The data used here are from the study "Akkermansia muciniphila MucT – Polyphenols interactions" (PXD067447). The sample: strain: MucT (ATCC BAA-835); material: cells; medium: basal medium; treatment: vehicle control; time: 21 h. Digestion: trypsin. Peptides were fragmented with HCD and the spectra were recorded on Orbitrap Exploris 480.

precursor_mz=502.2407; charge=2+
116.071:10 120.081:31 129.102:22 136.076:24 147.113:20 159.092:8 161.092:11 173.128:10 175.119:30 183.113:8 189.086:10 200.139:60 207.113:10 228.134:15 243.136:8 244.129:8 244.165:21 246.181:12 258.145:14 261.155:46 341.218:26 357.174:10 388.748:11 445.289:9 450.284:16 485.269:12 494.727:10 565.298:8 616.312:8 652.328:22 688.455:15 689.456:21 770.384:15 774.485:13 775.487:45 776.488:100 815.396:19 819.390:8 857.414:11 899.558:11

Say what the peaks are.
imm. F 120.08
imm. Y 136.08
y1-H2O 129.10
y6 652.33
y2 244.17
y1 147.11
y7 815.40
a2 161.09
b2 189.09
y5 565.30

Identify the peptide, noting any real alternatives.
STYSSSFPK (very high, 99%)

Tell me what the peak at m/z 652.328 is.
It is y6 at m/z 652.328: the last 6 residues (SSSFPK), charge 1+.

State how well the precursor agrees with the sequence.
Theory gives m/z 502.2402; the error is then +1.0 ppm.

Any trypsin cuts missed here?
Zero.